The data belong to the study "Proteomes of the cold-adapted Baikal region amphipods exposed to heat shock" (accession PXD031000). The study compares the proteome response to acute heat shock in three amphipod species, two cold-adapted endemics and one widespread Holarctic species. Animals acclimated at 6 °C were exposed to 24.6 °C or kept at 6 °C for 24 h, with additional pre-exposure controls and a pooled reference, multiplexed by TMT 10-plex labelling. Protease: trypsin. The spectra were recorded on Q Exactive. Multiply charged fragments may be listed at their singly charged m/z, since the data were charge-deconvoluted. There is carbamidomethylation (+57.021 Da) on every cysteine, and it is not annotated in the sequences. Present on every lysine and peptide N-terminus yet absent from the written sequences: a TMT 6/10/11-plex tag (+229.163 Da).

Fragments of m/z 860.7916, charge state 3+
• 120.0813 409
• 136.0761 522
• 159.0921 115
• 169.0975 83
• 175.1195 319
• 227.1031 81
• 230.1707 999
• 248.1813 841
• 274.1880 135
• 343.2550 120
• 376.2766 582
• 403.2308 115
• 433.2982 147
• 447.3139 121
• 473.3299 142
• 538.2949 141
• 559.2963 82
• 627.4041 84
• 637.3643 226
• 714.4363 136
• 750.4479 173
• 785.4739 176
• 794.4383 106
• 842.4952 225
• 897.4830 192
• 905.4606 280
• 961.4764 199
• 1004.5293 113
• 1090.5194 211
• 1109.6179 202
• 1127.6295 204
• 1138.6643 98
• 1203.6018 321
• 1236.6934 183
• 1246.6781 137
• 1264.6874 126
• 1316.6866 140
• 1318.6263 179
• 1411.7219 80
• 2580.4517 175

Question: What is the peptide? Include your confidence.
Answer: IGNLSAGPTSHLLEGVTWDEVR - almost certain, 99%

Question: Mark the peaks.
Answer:
y1	175.1195
y2	274.1880
y3	403.2308
y8	961.4764
y9	1090.5194
y10	1203.6018
y11	1316.6866
b1	343.2550
b4	627.4041
b5	714.4363
b6	785.4739
b7	842.4952
b10	1127.6295
b11	1264.6874
b10-H2O	1109.6179
b11-H2O	1246.6781
a11	1236.6934
immonium W	159.0921
whole tag	230.1707

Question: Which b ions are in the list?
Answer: b1, b4, b5, b6, b7, b10 and b11.

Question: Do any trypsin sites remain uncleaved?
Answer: Count: 0.

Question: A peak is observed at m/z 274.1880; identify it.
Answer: m/z 274.1880 = y2; the last 2 residues (VR), charge 1+.